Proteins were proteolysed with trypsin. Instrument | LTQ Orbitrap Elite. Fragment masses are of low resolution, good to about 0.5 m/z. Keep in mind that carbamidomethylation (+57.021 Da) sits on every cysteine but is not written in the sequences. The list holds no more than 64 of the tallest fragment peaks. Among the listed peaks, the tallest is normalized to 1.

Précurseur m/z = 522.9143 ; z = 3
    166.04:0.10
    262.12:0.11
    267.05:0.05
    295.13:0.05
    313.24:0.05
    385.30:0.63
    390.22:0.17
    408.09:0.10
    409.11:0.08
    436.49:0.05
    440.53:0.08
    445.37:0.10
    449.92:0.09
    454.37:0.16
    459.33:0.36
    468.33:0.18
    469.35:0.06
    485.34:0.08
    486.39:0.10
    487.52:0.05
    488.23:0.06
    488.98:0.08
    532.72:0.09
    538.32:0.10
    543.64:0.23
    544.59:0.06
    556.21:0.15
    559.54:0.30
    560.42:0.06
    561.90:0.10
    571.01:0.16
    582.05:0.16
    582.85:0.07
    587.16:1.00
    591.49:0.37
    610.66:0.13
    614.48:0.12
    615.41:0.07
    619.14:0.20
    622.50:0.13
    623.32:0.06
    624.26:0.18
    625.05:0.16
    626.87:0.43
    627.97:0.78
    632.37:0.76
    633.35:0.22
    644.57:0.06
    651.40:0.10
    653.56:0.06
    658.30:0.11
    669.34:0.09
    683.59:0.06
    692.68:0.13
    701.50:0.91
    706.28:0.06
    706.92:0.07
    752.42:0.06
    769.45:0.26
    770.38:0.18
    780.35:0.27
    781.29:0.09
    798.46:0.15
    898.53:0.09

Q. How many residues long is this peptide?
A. It contains 12 residues.

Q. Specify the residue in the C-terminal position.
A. Arginine, written R.

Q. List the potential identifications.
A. [+27.9949]-HFNELEHELQSR
Posterior probability: 0.85

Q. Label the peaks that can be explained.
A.
- 166.04: b(1)
- 262.12: y(2)
- 295.13: b(2)-H2O
- 313.24: b(2)
- 385.30: y(6) 2+
- 390.22: y(3)
- 449.92: y(7) 2+
- 459.33: b(7)-H2O 2+
- 468.33: b(7) 2+
- 485.34: y(4)-H2O
- 532.72: b(8) 2+
- 538.32: b(4)-H2O
- 556.21: b(4)
- 571.01: y(9) 2+
- 627.97: y(10) 2+
- 632.37: y(5)
- 633.35: y(5) isotope
- 651.40: b(5)-H2O
- 653.56: b(10) 2+
- 669.34: b(5)
- 701.50: y(11) 2+
- 752.42: y(6)-NH3
- 769.45: y(6)
- 780.35: b(6)-H2O
- 781.29: b(6)-H2O isotope
- 798.46: b(6)
- 898.53: y(7)

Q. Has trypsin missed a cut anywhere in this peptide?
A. It has none.

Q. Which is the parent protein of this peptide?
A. Autophagy-related protein 9A (Atg9a, Q5FWU3), residues 342 to 353; the same sequence is also encoded elsewhere (other genes: 1).

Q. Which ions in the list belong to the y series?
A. y2, y3, y5, y6, y7, y9, y10 and y11.

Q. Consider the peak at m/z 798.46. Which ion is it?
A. What appears at m/z 798.46 is b(6), namely the first 6 residues (HFNELE), charge 1+.